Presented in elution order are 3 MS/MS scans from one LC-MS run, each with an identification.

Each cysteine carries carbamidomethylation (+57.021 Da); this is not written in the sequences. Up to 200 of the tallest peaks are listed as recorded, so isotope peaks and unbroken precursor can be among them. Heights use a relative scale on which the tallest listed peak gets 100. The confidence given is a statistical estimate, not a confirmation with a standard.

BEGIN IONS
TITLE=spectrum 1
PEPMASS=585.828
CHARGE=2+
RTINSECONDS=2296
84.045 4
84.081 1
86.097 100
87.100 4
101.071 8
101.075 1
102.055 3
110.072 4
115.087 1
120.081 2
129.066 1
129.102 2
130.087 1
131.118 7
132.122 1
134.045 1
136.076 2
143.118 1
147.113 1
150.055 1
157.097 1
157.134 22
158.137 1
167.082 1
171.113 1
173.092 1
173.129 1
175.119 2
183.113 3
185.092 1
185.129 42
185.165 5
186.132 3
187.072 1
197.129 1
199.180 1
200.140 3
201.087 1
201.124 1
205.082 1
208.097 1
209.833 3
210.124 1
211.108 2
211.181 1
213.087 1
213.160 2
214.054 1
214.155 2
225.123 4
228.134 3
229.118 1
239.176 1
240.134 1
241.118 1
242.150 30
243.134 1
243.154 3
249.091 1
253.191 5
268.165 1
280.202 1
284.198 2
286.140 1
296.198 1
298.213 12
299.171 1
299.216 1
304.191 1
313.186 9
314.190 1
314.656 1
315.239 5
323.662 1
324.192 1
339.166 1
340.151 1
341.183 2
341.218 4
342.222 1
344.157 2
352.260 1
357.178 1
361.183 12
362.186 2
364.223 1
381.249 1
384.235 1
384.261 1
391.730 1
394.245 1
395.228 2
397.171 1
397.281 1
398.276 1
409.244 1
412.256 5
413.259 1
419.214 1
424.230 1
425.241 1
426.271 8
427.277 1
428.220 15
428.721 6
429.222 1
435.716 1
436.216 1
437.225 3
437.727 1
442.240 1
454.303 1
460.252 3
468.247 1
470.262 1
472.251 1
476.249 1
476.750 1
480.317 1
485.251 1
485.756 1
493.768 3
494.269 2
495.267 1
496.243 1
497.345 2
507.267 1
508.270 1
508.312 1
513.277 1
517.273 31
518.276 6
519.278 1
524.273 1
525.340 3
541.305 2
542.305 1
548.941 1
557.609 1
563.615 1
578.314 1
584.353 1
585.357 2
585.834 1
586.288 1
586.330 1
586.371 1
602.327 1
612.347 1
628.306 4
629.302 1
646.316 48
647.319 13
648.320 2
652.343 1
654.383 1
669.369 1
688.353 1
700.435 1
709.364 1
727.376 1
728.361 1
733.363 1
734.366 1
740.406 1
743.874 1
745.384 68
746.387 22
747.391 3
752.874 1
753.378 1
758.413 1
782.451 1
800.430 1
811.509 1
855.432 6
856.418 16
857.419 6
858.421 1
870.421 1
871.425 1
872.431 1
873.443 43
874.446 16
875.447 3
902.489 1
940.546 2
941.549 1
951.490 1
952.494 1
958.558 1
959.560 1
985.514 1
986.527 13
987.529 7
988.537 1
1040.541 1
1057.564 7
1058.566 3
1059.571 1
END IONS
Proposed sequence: LAIQVEGVRAD
Match probability: 0.99
Modifications: none
Elemental formula: C50H87N15O17
Share of listed intensity explained: 85%
Fragment matches:
84.05	imm E-18
86.10	imm L/I
87.10	imm L/I isotope
101.07	imm Q
102.06	imm E
129.10	internal GV-28
134.05	y1
157.10	internal GV
157.13	a2
158.14	a2 isotope
185.13	b2
186.13	b2 isotope
187.07	y2-18
200.14	internal QV-28
201.12	internal VE-28
205.08	y2
211.11	internal VE-18
214.16	internal IQ-28
228.13	internal QV
229.12	internal VE
242.15	internal IQ
243.15	internal IQ isotope
280.20	b3-18
286.14	internal VEG
298.21	b3
299.22	b3 isotope
313.19	internal AIQ
314.19	internal AIQ isotope
314.66	y6-18(2+)
323.66	y6(2+)
339.17	internal QVE-18
341.22	internal IQV
342.22	internal IQV isotope
344.16	y3-17
357.18	internal QVE
361.18	y3
362.19	y3 isotope
384.24	internal GVRA
398.28	a4
409.24	b4-17
412.26	internal AIQV
413.26	internal AIQV isotope
426.27	b4
427.28	b4 isotope
428.22	y8-18(2+)
428.72	y8-18(2+) isotope
429.22	y8-18(2+) 2nd isotope
437.23	y8(2+)
437.73	y8(2+) isotope
442.24	y4-18
460.25	y4
470.26	internal IQVE
485.25	y9-17(2+)
485.76	y9-17(2+) isotope
493.77	y9(2+)
494.27	y9(2+) isotope
497.35	a5
508.31	b5-17
517.27	y5
518.28	y5 isotope
519.28	y5 2nd isotope
525.34	b5
628.31	y6-18
646.32	y6
647.32	y6 isotope
648.32	y6 2nd isotope
654.38	b6
727.38	y7-18
728.36	y7-17
745.38	y7
746.39	y7 isotope
747.39	y7 2nd isotope
855.43	y8-18
856.42	y8-17
857.42	y8-17 isotope
858.42	y8-17 2nd isotope
873.44	y8
874.45	y8 isotope
875.45	y8 2nd isotope
986.53	y9
987.53	y9 isotope
988.54	y9 2nd isotope
1040.54	y10-17
1057.56	y10
1058.57	y10 isotope
1059.57	y10 2nd isotope

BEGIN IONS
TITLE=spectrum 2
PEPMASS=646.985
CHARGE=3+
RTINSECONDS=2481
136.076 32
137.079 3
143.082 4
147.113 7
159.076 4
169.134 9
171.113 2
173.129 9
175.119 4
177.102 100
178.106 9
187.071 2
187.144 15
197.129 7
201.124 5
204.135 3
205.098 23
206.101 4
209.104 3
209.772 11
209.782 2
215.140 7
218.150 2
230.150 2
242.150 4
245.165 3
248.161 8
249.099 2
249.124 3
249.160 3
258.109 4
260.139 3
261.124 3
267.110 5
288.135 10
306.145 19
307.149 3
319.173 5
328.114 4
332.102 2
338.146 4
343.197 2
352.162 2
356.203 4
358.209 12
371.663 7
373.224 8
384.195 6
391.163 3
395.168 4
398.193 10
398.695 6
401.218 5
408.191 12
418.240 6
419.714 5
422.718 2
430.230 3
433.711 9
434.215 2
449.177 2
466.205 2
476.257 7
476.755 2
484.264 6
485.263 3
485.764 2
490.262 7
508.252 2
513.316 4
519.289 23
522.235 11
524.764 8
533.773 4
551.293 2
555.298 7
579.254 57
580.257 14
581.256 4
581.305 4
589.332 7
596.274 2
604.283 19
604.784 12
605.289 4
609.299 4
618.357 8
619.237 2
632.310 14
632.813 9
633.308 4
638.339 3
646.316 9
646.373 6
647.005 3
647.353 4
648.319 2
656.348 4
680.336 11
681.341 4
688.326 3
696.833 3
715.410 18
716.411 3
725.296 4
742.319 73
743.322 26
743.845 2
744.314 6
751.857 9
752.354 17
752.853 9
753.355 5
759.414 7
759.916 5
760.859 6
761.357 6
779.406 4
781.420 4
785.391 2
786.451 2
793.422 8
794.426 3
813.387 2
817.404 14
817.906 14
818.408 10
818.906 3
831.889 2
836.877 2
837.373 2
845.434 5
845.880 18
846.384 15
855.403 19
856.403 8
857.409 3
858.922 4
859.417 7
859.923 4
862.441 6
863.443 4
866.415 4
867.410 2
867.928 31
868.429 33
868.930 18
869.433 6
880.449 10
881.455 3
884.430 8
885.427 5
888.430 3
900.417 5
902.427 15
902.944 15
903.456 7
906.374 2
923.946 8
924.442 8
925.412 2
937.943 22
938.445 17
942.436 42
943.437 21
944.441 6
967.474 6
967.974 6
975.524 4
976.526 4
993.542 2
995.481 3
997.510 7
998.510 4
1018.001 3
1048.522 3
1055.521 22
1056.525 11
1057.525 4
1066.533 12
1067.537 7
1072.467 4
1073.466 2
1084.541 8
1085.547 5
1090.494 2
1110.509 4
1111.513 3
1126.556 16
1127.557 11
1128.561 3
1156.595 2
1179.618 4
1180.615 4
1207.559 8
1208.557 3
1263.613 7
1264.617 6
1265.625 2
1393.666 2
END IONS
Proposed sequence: GFTLQEHALSLYGNCTK
Match probability: 0.99
Modifications: only the fixed ones
Elemental formula: C85H131N23O27S
Share of listed intensity explained: 64%
Fragment matches:
136.08	imm Y
137.08	imm Y isotope
147.11	y1
173.13	internal LS-28
177.10	a2
178.11	a2 isotope
187.14	internal TL-28
197.13	internal TL-18
201.12	internal LS
205.10	b2
206.10	b2 isotope
209.10	internal HA
215.14	internal TL
230.15	y2-18
242.15	internal LQ
248.16	y2
249.10	internal EH-18
249.12	internal FT
258.11	internal QE
267.11	internal EH
288.14	b3-18
306.15	b3
307.15	b3 isotope
332.10	internal GNC
338.15	internal EHA
343.20	internal TLQ
371.66	y6(2+)
391.16	y3-17
395.17	internal QEH
398.19	b7-18(2+)
398.70	b7-18(2+) isotope
401.22	b4-18
408.19	y3
433.71	b8-18(2+)
434.22	b8-18(2+) isotope
466.21	internal QEHA
508.25	internal LQEH
522.24	y4
533.77	b10-18(2+)
579.25	y5
580.26	y5 isotope
581.26	y5 2nd isotope
632.31	y11(2+)
632.81	y11(2+) isotope
688.33	y12-17(2+)
696.83	y12(2+)
725.30	y6-17
742.32	y6
743.32	y6 isotope
751.86	y13-18(2+)
752.35	y13-17(2+)
752.85	y13-17(2+) isotope
753.36	y13-17(2+) 2nd isotope
760.86	y13(2+)
761.36	y13(2+) isotope
785.39	a7
813.39	b7
817.40	y14(2+)
817.91	y14(2+) isotope
818.41	y14(2+) 2nd isotope
818.91	y14(2+) 3rd isotope
855.40	y7
856.40	y7 isotope
857.41	y7 2nd isotope
858.92	y15-18(2+)
859.42	y15-17(2+)
859.92	y15-17(2+) isotope
866.42	b8-18
867.93	y15(2+)
868.43	y15(2+) isotope
868.93	y15(2+) 2nd isotope
869.43	y15(2+) 3rd isotope
884.43	b8
885.43	b8 isotope
925.41	y8-17
942.44	y8
943.44	y8 isotope
944.44	y8 2nd isotope
997.51	b9
998.51	b9 isotope
1055.52	y9
1056.53	y9 isotope
1057.53	y9 2nd isotope
1066.53	b10-18
1067.54	b10-18 isotope
1084.54	b10
1085.55	b10 isotope
1126.56	y10
1127.56	y10 isotope
1128.56	y10 2nd isotope
1179.62	b11-18
1180.62	b11-18 isotope
1263.61	y11
1264.62	y11 isotope
1265.63	y11 2nd isotope

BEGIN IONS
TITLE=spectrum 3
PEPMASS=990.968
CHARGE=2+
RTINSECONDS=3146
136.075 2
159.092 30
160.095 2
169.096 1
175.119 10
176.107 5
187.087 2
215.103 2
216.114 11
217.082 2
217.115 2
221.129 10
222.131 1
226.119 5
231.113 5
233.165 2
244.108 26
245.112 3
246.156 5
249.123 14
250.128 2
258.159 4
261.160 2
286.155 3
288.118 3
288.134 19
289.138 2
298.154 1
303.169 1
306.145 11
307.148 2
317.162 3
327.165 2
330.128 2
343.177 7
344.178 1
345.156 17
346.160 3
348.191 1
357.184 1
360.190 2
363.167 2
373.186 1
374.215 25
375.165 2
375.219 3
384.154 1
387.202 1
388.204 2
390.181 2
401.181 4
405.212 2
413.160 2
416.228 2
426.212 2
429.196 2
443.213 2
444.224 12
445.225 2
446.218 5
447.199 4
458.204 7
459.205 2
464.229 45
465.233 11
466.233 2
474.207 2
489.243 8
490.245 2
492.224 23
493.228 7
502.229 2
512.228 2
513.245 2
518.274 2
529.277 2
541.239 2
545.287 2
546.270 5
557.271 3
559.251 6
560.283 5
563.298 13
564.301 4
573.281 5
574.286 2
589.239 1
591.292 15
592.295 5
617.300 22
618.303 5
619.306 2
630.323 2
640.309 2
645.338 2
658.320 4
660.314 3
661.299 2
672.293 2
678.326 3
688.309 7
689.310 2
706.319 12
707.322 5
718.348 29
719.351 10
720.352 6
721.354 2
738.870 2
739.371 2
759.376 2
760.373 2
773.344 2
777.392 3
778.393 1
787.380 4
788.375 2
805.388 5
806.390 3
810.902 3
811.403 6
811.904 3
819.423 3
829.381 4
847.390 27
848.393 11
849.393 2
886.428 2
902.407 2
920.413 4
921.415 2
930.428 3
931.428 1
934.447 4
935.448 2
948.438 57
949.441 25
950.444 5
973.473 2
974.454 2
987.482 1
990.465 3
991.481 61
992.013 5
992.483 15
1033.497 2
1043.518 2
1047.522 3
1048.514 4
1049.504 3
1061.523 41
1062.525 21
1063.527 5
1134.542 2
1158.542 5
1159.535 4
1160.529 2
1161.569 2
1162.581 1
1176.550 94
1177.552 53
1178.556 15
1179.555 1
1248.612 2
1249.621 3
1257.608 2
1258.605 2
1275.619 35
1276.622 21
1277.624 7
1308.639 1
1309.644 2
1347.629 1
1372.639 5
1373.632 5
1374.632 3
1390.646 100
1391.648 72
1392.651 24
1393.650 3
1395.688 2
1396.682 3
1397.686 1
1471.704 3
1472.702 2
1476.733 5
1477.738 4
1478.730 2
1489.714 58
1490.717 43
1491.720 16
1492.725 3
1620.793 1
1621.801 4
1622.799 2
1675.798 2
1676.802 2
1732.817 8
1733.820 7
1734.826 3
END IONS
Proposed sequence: FTGWVDVDLTETGADQAR
Match probability: 0.99
Modifications: none
Elemental formula: C86H129N23O31
Share of listed intensity explained: 83%
Fragment matches:
159.09	imm W
160.10	imm W isotope
175.12	y1
215.10	internal VD
216.11	internal GW-28
217.12	internal GW-28 isotope
221.13	a2
222.13	a2 isotope
231.11	b2-18
244.11	internal GW
245.11	internal GW isotope
246.16	y2
249.12	b2
250.13	b2 isotope
258.16	internal WV-28
286.16	internal WV
288.12	internal ETG
288.13	b3-18
289.14	b3-18 isotope
306.15	b3
307.15	b3 isotope
330.13	internal DVD
343.18	internal GWV
344.18	internal GWV isotope
345.16	internal TGW
346.16	internal TGW isotope
357.18	y3-17
374.22	y3
375.22	y3 isotope
401.18	internal WVD
429.20	internal VDVD
443.21	internal DVDL
444.22	internal TGWV
445.23	internal TGWV isotope
458.20	internal GWVD
459.21	internal DLTE
464.23	a4
465.23	a4 isotope
466.23	a4 2nd isotope
489.24	y4
490.25	y4 isotope
492.22	b4
493.23	b4 isotope
560.28	y5
563.30	a5
564.30	a5 isotope
573.28	b5-18
574.29	b5-18 isotope
591.29	b5
592.30	b5 isotope
617.30	y6
618.30	y6 isotope
619.31	y6 2nd isotope
678.33	a6
688.31	b6-18
689.31	b6-18 isotope
706.32	b6
707.32	b6 isotope
718.35	y7
719.35	y7 isotope
720.35	y7 2nd isotope
721.35	y7 3rd isotope
777.39	a7
778.39	a7 isotope
787.38	b7-18
805.39	b7
806.39	b7 isotope
829.38	y8-18
847.39	y8
848.39	y8 isotope
849.39	y8 2nd isotope
902.41	b8-18
920.41	b8
921.42	b8 isotope
930.43	y9-18
931.43	y9-18 isotope
948.44	y9
949.44	y9 isotope
950.44	y9 2nd isotope
1033.50	b9
1043.52	y10-18
1061.52	y10
1062.53	y10 isotope
1063.53	y10 2nd isotope
1134.54	b10
1158.54	y11-18
1159.54	y11-18 isotope
1160.53	y11-18 2nd isotope
1176.55	y11
1177.55	y11 isotope
1178.56	y11 2nd isotope
1179.56	y11 3rd isotope
1257.61	y12-18
1258.61	y12-18 isotope
1275.62	y12
1276.62	y12 isotope
1277.62	y12 2nd isotope
1372.64	y13-18
1373.63	y13-18 isotope
1374.63	y13-18 2nd isotope
1390.65	y13
1391.65	y13 isotope
1392.65	y13 2nd isotope
1393.65	y13 3rd isotope
1471.70	y14-18
1472.70	y14-18 isotope
1489.71	y14
1490.72	y14 isotope
1491.72	y14 2nd isotope
1492.73	y14 3rd isotope
1675.80	y15
1676.80	y15 isotope
1732.82	y16
1733.82	y16 isotope
1734.83	y16 2nd isotope

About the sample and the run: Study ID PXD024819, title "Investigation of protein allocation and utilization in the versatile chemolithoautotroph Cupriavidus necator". Sample species: Cupriavidus necator H16. Bead-beating lysis in urea/TEAB, DTT reduction, chloroacetamide alkylation, Lys-C and trypsin digestion, SPE cleanup; nanoLC C18 (50 cm) 90 min gradient on Q Exactive HF, data-dependent top-8 acquisition, label-free. The sample: strain: H16 (DSM 428); genome: GCA_000009285.2; material: whole cells; setting: chemostat steady state; medium: minimal medium, ammonium limitation (fructose carbon source); dilution rate: 0.25 per hour. Proteins were digested with trypsin. Fragmentation: HCD; instrument: Q Exactive HF.